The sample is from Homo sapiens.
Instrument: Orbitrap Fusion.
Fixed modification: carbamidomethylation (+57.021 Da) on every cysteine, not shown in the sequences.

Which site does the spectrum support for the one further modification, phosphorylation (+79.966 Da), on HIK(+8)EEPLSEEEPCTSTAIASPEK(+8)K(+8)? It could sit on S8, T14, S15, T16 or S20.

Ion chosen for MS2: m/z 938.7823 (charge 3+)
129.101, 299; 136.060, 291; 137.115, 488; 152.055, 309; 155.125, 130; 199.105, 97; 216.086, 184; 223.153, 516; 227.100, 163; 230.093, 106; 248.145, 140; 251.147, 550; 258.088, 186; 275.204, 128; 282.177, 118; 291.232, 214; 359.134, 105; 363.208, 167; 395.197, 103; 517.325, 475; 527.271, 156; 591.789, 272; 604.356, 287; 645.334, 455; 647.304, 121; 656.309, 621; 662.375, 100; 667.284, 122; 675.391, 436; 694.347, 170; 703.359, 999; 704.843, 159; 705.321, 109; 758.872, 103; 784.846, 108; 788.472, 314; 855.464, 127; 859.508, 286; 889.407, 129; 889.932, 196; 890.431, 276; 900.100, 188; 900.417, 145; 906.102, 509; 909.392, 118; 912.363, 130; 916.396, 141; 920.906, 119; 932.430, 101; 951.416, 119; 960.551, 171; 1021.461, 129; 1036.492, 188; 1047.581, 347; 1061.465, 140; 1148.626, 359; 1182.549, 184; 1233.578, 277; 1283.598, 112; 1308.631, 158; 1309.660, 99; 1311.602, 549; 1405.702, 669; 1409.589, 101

The modification is assigned to S8: HIK(+8)EEPLS(ph)EEEPCTSTAIASPEK(+8)K(+8). Agreement with y13²⁺ at 703.359, y11 at 1148.626 and y13 at 1405.702 is found for S8 but not for T14. The ions y13²⁺ at 703.359, y11 at 1148.626 and y13 at 1405.702 fit S8 and not S15. The ion evidence from y13²⁺ at 703.359, y11 at 1148.626 and y13 at 1405.702 matches a modified S8 and not a modification on T16.

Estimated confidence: very strong
Marked peaks: y1-H2O (137.115); y1 (155.125); internal EP-CO (199.105); a2 (223.153); internal EP (227.100); internal PC-CO (230.093); b2 (251.147); internal PC (258.088); y2 (291.232); internal PCT (359.134); internal PEK(+8) (363.208); internal K(+8)EE (395.197); y4 (517.325); b9-H3PO4²⁺ (527.271); b10-H3PO4²⁺ (591.789); y5 (604.356); b5 (645.334); b11-H3PO4²⁺ (656.309); y6 (675.391); y13-H2O²⁺ (694.347); y13²⁺ (703.359); b12-H3PO4²⁺ (704.843); y14-H2O²⁺ (758.872); b13-H3PO4²⁺ (784.846); y7 (788.472); b7 (855.464); y8 (859.508); parent-H3PO4³⁺ (906.102); y9 (960.551); b18-H3PO4²⁺ (1021.461); y19-H3PO4²⁺ (1036.492); y10 (1047.581); b18-H2O²⁺ (1061.465); y11 (1148.626); b10-H3PO4 (1182.549); y22-H3PO4²⁺ (1233.578); b11-H3PO4 (1311.602); y13 (1405.702); b11 (1409.589)